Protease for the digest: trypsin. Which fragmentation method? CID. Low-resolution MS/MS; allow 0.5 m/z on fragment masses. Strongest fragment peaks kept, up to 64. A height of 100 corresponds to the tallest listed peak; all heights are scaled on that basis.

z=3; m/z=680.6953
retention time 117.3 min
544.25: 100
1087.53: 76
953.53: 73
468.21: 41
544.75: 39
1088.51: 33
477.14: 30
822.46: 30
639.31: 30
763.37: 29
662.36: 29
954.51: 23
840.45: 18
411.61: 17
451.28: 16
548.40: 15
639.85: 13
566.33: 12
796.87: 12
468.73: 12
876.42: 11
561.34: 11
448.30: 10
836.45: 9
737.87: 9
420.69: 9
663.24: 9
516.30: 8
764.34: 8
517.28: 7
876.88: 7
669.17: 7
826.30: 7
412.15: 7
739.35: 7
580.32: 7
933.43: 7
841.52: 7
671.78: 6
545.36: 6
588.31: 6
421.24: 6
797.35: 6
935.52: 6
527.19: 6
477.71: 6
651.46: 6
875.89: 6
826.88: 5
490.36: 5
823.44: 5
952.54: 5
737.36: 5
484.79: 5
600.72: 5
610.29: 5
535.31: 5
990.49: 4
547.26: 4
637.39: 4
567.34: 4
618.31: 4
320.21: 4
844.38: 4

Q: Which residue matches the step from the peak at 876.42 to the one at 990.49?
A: The residue matching the gap of 114.07 is asparagine (N), residue mass 114.04.

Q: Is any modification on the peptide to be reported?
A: Yes, specifically a TMTpro tag on the N-terminus and carbamidomethylation on C13.

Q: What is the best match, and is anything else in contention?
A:
  (tmtpro)-ASFETLPNISDLC(cam)LR (confident)

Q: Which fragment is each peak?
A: 420.69: b5 2+ | 448.30: y3 | 544.25: y9 2+ | 561.34: y4 | 610.29: b3 | 639.31: b9 2+ | 651.46: y11 2+ | 739.35: b4 | 763.37: y6 | 764.34: y6 isotope | 796.87: b12 2+ | 822.46: b5-H2O | 823.44: b5-H2O isotope | 840.45: b5 | 841.52: b5 isotope | 876.42: y7 | 935.52: b6-H2O | 953.53: b6 | 954.51: b6 isotope | 990.49: y8 | 1087.53: y9 | 1088.51: y9 isotope

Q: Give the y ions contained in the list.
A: y3, y4, y6, y7, y8, y9 and y11.

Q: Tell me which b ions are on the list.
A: b3, b4, b5, b6, b9 and b12.

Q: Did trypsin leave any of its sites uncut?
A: Zero missed sites.